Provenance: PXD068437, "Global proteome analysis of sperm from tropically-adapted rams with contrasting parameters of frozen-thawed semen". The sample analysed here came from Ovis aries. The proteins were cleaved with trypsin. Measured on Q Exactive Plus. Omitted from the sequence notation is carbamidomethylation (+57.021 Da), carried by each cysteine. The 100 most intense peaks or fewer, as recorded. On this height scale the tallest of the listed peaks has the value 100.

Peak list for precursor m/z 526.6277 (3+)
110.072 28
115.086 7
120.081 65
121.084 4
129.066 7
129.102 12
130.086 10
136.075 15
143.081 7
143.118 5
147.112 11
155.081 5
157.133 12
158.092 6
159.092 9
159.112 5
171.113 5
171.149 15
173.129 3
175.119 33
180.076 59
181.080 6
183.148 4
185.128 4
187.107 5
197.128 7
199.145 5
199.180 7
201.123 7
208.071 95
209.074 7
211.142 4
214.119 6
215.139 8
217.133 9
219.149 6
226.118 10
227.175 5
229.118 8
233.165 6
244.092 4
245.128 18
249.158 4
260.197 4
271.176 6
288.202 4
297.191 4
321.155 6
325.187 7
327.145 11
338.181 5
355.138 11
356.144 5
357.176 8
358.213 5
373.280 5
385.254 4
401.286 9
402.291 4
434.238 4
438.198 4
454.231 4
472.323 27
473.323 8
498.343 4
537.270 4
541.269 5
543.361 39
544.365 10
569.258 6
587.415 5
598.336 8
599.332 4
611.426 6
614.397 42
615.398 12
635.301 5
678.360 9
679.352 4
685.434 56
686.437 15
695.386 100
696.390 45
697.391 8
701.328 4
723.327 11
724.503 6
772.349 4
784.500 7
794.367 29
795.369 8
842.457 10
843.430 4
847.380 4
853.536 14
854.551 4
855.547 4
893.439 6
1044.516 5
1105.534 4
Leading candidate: LDQPDPGAVAAAAILR
Estimated confidence: almost certain
Modifications: none
Formula: C69H116N20O22
Calculated monoisotopic mass: 1576.8573 Da
From protein: Triokinase and FMN cyclase (TKFC, A0AC11BKL8)
Position in protein: 552-567
Order not shown by the fragments: L1-D2, P6-G7
Labelled peaks:
y1-NH3+	158.092
y1+	175.119
a2+	201.123
internal-AAA	214.119
internal-PGA	226.118
b2+	229.118
y2-NH3+	271.176
y2+	288.202
internal-PGAV	325.187
b3+	357.176
y3+	401.286
y3+ isotope	402.291
internal-QPDP	438.198
b4+	454.231
y4+	472.323
y4+ isotope	473.323
internal-PDPGAV	537.270
y5+	543.361
y5+ isotope	544.365
b5+	569.258
y6+	614.397
y6+ isotope	615.398
y7+	685.434
y7+ isotope	686.437
b7+	723.327
y8+	784.500
b8+	794.367
b8+ isotope	795.369
b9+	893.439